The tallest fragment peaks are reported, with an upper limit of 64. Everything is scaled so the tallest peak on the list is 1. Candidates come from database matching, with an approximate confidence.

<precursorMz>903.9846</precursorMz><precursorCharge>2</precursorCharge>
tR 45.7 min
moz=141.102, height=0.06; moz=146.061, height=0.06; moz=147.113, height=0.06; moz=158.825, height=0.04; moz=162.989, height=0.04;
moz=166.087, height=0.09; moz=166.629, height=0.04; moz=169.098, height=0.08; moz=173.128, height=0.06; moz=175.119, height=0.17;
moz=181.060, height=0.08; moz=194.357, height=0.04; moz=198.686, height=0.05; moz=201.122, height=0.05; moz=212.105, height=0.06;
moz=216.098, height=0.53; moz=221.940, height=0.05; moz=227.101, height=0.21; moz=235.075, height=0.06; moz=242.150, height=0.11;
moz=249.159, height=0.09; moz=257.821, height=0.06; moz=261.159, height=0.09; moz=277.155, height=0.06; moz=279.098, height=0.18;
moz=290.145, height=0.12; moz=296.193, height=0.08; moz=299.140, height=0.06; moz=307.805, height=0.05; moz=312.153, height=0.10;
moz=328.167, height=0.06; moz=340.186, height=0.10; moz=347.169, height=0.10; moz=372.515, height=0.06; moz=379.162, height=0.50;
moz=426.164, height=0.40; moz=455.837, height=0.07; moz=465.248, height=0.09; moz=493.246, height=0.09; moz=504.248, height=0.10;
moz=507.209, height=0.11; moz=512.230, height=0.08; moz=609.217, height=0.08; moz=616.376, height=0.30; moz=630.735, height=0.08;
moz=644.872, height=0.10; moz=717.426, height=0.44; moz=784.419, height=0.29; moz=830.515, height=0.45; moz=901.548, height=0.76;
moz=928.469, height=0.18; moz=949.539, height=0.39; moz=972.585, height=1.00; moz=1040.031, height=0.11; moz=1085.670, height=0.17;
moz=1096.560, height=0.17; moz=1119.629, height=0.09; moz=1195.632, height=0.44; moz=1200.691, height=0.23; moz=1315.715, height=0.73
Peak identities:
| m/z | ion |
|---|---|
| 175.119 | y1 |
| 616.376 | y6 |
| 717.426 | y7 |
| 830.515 | y8 |
| 901.548 | y9 |
| 972.585 | y10 |
| 1085.670 | y11 |
| 1200.691 | y12 |
| 1315.715 | y13 |
| 216.098 | b2 |
| 379.162 | b3 |
| 173.128 | internal TV-28 |
| 201.122 | internal TV |
| 249.159 | internal YL-28 |
| 277.155 | internal YL |
| 507.209 | internal YLDD |
Peptide call: SQYLDDIAALTGATVIR - 0.99
Calculated mass: 1805.9523 Da | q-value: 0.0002 | Measured neutral mass: 1805.955 Da | Stretches of unproven order: S1-Q2, G12-I16

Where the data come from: The specimen is from Arabidopsis thaliana. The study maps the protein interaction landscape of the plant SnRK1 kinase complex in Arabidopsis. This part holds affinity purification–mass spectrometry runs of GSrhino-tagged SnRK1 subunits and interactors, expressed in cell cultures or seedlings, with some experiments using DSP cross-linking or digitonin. Digestion enzyme: trypsin.